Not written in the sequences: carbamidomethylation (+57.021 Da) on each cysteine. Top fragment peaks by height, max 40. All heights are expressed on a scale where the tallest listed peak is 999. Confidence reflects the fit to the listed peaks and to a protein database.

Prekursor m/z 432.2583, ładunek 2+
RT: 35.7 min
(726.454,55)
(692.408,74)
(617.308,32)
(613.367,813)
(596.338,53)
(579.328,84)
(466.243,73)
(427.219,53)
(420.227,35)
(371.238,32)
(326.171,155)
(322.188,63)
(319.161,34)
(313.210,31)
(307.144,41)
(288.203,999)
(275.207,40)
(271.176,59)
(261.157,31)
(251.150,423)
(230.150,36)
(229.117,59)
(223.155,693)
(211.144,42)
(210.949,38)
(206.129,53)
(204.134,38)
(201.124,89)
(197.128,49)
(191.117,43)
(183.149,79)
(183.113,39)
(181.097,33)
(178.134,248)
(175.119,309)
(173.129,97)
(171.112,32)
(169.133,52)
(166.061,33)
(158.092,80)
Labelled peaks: 175.119 y1 | 288.203 y2 | 613.367 y5 | 726.454 y6 | 251.150 b2 | 158.092 y1-NH3 | 271.176 y2-NH3 | 596.338 y5-NH3 | 223.155 a2 | 183.149 LP-CO internal | 201.124 ID-CO internal | 211.144 LP internal | 229.117 ID internal | 326.171 PID internal
Peptide call: HLPIDLR (confidence 85%)
Mass error: -0.5 ppm | Backbone bonds with an ion: 4 of 6 | Measured neutral mass: 862.502 Da | Order not fixed by the main ion series: P3-D5

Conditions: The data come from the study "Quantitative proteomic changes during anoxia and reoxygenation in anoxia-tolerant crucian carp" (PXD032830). Sample conditions: organism: Carassius carassius. Peptides were produced with trypsin as the protease. Measured on Q Exactive.